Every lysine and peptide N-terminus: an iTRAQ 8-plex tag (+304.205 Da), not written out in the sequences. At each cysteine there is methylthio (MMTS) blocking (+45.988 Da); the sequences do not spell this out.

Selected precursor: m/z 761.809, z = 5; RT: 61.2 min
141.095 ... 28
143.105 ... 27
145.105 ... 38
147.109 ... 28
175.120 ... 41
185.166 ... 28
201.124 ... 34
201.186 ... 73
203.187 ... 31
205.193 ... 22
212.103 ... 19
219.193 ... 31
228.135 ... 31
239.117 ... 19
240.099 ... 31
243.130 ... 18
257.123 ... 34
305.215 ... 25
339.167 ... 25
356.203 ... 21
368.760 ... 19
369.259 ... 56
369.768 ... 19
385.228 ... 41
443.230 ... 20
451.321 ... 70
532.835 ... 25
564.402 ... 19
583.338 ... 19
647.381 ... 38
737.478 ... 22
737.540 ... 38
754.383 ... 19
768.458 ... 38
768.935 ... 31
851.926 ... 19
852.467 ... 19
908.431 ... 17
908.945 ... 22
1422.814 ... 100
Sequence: KPTETQELVQQVLSLATQDSDNPDLRDR
Assignment confidence: 0.90
Cleavages seen: 8 of 27
From protein: AP-1 complex subunit beta-1 (AP1B1, Q10567)
Position in protein: 495-522
Species: Homo sapiens
Precursor neutral mass: 3804.009 Da
Explained peaks:
y1: 175.12
whole tag: 305.22
b1^2: 369.26
y7^2: 443.23
b4^2: 532.84
b6^2: 647.38
y6-NH3: 754.38
b8^2: 768.46
y16^2: 908.43
b7: 1422.81

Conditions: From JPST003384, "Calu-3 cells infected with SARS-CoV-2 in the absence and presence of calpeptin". organism=Homo sapiens. Digest: trypsin. Instrument for these spectra: TripleTOF 5600.